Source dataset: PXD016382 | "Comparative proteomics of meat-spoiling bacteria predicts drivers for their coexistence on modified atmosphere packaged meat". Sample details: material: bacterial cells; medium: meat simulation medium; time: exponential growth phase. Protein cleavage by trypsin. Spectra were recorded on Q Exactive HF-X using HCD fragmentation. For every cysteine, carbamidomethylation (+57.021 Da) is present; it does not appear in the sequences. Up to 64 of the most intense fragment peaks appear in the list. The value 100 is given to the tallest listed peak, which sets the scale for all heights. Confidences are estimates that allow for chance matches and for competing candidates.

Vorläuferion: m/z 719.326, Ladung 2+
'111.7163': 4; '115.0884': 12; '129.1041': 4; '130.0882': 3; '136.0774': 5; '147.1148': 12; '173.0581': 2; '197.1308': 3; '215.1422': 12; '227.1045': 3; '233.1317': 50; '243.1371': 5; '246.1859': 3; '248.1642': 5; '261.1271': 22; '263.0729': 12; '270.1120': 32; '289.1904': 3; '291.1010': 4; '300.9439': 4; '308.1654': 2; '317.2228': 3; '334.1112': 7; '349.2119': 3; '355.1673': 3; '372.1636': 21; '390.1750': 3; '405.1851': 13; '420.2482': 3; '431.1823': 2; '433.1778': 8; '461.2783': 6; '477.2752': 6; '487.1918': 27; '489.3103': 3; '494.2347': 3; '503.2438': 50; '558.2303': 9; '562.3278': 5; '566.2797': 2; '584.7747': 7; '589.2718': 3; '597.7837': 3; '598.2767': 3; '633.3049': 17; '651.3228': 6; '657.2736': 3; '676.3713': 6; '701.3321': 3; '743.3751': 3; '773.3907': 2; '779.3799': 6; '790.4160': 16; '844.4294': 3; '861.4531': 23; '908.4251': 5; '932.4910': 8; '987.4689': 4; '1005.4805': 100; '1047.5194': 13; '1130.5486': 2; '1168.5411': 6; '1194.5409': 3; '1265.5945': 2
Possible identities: {"GDPYPEQCAATTK": "90%"}
Modified residues: only the fixed ones | Formula: C60H92N16O23S | Backbone bonds with an ion: 10 of 12 | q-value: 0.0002 | Source protein: Coproporphyrin III ferrochelatase (hemH, A0AAW9JRX7) | Location: 202-214 | Precursor neutral mass: 1436.637 Da | Order not shown by the fragments: G1-D2, C8-A9
Peak identities:
- y1-H2O, 129.1041
- y1-NH3, 130.0882
- Y immonium, 136.0774
- y1, 147.1148
- b2, 173.0581
- int(PE), 227.1045
- int(PY-CO), 233.1317
- y2, 248.1642
- int(PY), 261.1271
- b3, 270.1120
- y3, 349.2119
- int(PEQ), 355.1673
- a4, 405.1851
- y4, 420.2482
- b4, 433.1778
- y9-H2O++, 494.2347
- y9++, 503.2438
- y10++, 584.7747
- y11++, 633.3049
- y6, 651.3228
- int(PEQCAA), 657.2736
- y7, 779.3799
- y8, 908.4251
- y9-H2O, 987.4689
- y9, 1005.4805
- y10, 1168.5411
- y11, 1265.5945
Probably co-isolated: EIM(ox)DAANNTGSAVK (2+), giving b2 243.1371, y2 246.1859, y3 317.2228, b3 390.1750, y5 461.2783, y6 562.3278, y7 676.3713, y8 790.4160, y9 861.4531, y10 932.4910, y11 1047.5194